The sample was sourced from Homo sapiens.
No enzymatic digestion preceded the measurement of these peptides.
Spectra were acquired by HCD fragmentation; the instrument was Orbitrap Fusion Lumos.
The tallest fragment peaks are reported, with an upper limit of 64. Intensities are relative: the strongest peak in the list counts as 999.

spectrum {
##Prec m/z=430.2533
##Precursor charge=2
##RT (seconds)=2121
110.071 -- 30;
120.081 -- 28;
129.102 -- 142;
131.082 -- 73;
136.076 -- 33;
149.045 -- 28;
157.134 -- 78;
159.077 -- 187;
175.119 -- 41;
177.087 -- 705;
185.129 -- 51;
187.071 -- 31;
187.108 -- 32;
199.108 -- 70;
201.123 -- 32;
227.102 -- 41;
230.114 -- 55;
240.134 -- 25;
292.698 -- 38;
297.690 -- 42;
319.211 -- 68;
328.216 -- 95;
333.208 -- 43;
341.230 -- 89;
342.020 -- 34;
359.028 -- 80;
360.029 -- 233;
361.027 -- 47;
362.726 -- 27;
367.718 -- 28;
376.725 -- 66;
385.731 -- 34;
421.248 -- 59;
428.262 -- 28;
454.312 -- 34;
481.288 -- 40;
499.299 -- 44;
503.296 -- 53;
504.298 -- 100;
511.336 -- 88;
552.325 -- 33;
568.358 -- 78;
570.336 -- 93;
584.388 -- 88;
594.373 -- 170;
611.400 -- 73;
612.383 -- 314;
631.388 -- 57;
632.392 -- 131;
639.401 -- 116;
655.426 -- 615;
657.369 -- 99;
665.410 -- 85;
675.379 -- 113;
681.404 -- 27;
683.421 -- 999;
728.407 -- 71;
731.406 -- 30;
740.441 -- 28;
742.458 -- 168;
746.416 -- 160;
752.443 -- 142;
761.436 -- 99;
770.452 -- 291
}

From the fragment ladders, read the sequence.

A neutral mass of 858.492 Da follows from the precursor at m/z 430.2533 with charge 2+.

Stepping through the y ions from the C-terminus, beginning from water plus a proton (19.018):
y2 177.087: +158.069 = maybe A + S, or G + T; order not shown
y 675.379: +498.292 = residues left unassigned
y 746.416: +71.037 = A
From the last y ion to the intact peptide (MH+): 113.08 = L/I

We read the b series from the N-terminus, starting from a proton (1.007):
b2 185.129: +184.122 = maybe A + L/I; order not shown
b3 341.230: +156.101 = R
b4 454.312: +113.082 = L/I
b5 511.336: +57.024 = G
b6 612.383: +101.047 = T
b7 683.421: +71.038 = A
b8 770.452: +87.031 = S
Difference between MH+ less water and the last b ion: 71.04 = A

Match = LARLGTASA, mass (calc.) = 858.492 Da. The masses do not tell L from I, so that choice is not read from the ladders.

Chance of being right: 99%
Marked peaks: a2 (157.134); y2-H2O (159.077); y2 (177.087); b2 (185.129); y3-H2O (230.114); b6-H2O++ (297.690); b7-H2O++ (333.208); b3 (341.230); b8-H2O++ (376.725); b8++ (385.731); parent-H2O++ (421.248); internal-RLGT (428.262); b4 (454.312); b5 (511.336); a6 (584.388); b6-H2O (594.373); b6 (612.383); a7 (655.426); y7-H2O (657.369); b7-H2O (665.410); y7 (675.379); b7 (683.421); y8-H2O (728.407); a8 (742.458); y8 (746.416); b8-H2O (752.443); b8 (770.452)